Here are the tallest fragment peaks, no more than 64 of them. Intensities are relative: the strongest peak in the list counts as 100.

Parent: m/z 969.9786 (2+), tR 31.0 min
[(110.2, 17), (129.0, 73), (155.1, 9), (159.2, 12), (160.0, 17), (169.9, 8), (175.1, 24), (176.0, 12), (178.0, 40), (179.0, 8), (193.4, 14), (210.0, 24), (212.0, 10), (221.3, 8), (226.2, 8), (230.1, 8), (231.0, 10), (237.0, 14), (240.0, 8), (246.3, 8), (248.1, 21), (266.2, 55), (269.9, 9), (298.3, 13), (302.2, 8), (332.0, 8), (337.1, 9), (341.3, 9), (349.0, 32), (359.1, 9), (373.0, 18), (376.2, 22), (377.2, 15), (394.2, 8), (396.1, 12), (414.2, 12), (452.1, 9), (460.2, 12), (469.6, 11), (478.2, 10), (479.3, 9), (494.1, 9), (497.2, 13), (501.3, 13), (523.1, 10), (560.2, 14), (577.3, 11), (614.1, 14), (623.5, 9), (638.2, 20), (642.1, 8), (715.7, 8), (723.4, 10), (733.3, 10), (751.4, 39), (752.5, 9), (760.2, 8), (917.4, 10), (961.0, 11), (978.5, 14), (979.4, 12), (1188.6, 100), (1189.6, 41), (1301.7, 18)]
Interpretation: HKQEDIPISGWAVEC[Propionamide]R, more likely than not
Ions assigned:
- W immonium, 159.2
- y1, 175.1
- b2-H2O, 248.1
- b2, 266.2
- y2, 349.0
- b3-H2O, 376.2
- b3, 394.2
- y3, 478.2
- b4, 523.1
- y4-NH3, 560.2
- y4, 577.3
- b5, 638.2
- a6, 723.4
- b6, 751.4
- b6 13C, 752.5
- parent-H2O++, 961.0
- y8, 978.5
- y10, 1188.6
- y10 13C, 1189.6
- y11, 1301.7

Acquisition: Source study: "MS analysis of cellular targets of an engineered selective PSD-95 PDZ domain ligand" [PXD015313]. The origin of the sample is Rattus norvegicus. Recorded for this sample: strain: Sprague-Dawley; material: brain lysate pull-down; extract: streptavidin pull-down, in-gel tryptic digest. Proteolysis was carried out with trypsin. The spectra come from Orbitrap Fusion Lumos, and fragmentation was by HCD. Fragment tolerance: 0.5 m/z.